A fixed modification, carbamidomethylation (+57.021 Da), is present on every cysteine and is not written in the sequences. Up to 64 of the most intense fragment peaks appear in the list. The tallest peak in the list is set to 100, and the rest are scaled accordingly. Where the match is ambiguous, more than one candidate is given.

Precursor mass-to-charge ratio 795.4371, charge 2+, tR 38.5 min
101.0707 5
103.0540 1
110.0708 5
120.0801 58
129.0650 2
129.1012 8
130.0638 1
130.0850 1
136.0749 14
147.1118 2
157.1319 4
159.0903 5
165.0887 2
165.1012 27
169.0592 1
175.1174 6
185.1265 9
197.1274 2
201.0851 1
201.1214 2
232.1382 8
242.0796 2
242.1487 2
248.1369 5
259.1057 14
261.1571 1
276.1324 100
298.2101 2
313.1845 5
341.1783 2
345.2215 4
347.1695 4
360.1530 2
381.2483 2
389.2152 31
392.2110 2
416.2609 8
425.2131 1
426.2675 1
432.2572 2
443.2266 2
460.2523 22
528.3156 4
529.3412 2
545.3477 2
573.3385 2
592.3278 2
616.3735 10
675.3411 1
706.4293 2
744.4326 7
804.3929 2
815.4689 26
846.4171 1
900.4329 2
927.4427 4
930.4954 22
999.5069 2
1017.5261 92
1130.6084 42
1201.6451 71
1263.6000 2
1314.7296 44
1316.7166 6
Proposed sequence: FQIAISDAQSLALGR (99%)
Monoisotopic mass: 1588.8573 Da | Mass error: +1.5 ppm | Cleavages seen: 13 of 14 | Protein: Chaperone protein ClpB (clpB, Q9KU18) | Protein positions: 10-24 | Observed mass: 1588.860 Da | Residues whose order the peaks leave open: F1-Q2
Assigned peaks: y1 = 175.1174, y2 = 232.1382, y3 = 345.2215, y4 = 416.2609, y5 = 529.3412, y6 = 616.3735, y7 = 744.4326, y8 = 815.4689, y9 = 930.4954, y10 = 1017.5261, y11 = 1130.6084, y12 = 1201.6451, y13 = 1314.7296, b2 = 276.1324, b3 = 389.2152, b4 = 460.2523, b5 = 573.3385, y10-H2O = 999.5069, b2-NH3 = 259.1057, b4-NH3 = 443.2266, a2 = 248.1369, a4 = 432.2572, internal IA-CO = 157.1319, internal IA = 185.1265, internal IS = 201.1214, internal QI = 242.1487, internal IAI = 298.2101, internal QIA = 313.1845, internal QIAI = 426.2675, Q immonium = 101.0707, F immonium = 120.0801

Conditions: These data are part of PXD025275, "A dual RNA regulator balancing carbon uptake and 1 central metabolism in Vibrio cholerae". Organism(s): Vibrio cholerae O1 biovar El Tor str. N16961. Sample conditions: material: cell lysate immunoprecipitate; genotype: wild type with SPA-tagged vcdP over-expression plasmid; treatment: anti-FLAG pull-down; medium: LB; time: mid-log phase. The proteins underwent trypsin digestion. Mass spectrometer Q Exactive Plus, fragmentation HCD.